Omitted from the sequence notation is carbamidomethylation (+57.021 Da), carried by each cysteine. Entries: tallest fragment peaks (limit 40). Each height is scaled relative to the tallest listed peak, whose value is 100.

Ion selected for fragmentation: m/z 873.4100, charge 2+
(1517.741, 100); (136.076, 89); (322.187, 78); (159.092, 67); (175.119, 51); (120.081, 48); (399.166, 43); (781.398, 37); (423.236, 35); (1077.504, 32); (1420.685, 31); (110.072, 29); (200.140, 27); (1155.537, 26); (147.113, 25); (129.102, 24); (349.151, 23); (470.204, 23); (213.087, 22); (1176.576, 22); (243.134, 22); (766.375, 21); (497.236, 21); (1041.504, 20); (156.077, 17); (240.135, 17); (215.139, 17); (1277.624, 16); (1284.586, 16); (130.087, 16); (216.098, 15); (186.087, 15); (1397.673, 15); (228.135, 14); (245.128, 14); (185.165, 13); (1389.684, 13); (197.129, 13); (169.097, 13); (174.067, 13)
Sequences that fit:
- QGYLENFQSIEDFR - confident
PTMs: none | Formula: C78H112N20O26 | Calculated monoisotopic mass: 1744.8057 Da | Share of listed intensity explained: 35% | Bonds covered: 8 of 13 | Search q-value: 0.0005 | Peptide ends: one end was not made by the enzyme
Labelled peaks:
mz,ion
175.119,y(1)
322.187,y(2)
766.375,y(6)
1041.504,y(8)
1155.537,y(9)
1284.586,y(10)
1397.673,y(11)
186.087,b(2)
349.151,b(3)
120.081,immonium F
136.076,immonium Y

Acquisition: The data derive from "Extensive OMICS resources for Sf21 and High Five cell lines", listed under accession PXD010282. Species in the dataset: Spodoptera frugiperda and Trichoplusia ni. Experimental condition: strain: Sf21; material: cells; extract: tryptic peptides, high pH reversed-phase prefractionated; method: MaxQuant Andromeda peak list, HCD FTMS. Proteolysis was carried out with trypsin. Fragments with a clear isotope pattern were recalculated as singly charged ions.